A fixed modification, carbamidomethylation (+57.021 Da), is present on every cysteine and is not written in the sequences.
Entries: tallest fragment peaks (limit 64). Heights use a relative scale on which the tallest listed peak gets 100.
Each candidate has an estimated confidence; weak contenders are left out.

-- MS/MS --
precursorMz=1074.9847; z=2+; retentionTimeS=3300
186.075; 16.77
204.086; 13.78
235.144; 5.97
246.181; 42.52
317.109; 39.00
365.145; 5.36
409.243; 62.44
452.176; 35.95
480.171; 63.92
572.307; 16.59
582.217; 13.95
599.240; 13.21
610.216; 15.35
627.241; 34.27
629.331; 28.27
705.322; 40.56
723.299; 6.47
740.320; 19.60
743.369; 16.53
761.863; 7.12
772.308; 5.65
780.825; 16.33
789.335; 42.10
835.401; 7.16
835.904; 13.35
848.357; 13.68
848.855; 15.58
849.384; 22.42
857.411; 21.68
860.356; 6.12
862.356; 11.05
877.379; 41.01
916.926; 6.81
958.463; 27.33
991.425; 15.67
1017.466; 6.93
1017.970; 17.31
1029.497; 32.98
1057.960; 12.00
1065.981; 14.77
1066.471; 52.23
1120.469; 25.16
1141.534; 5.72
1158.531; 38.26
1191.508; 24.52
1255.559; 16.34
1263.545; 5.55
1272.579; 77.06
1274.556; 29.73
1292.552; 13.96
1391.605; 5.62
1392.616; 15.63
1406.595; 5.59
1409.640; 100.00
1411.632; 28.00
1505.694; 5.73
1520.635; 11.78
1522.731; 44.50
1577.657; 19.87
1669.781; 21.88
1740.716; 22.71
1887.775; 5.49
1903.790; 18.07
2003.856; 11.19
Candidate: DSNYFLHNEATNNGYYVK, secure, 99%
Modified residues: none; Bonds covered: 15 of 17; Species: Nasonia vitripennis
Identified fragments:
y2	246.181
b3	317.109
internal SNY	365.145
y3	409.243
a4	452.176
b4	480.171
y4	572.307
b5-NH3	610.216
b5	627.241
y5	629.331
y12^2+	705.322
b6-NH3	723.299
b6	740.320
y6	743.369
y13^2+	761.863
b14-NH3^2+	780.825
b14^2+	789.335
y14^2+	835.401
y14^2+ isotope	835.904
a7	849.384
y7	857.411
b7-NH3	860.356
b15-NH3^2+	862.356
b7	877.379
y15^2+	916.926
y8	958.463
b8	991.425
y17^2+	1017.466
y9	1029.497
parent-H2O^2+	1065.981
parent-NH3^2+	1066.471
b9	1120.469
y10	1158.531
b10	1191.508
y11-NH3	1255.559
y11	1272.579
b11-H2O	1274.556
b11	1292.552
y12-NH3	1392.616
b12	1406.595
y12	1409.640
y13-NH3	1505.694
b13	1520.635
y13	1522.731
b14	1577.657
y14	1669.781
b15	1740.716
b16	1903.790

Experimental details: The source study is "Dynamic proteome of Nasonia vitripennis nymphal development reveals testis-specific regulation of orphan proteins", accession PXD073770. The sample was taken from Nasonia vitripennis. Digested with trypsin. MS used: Q Exactive HF.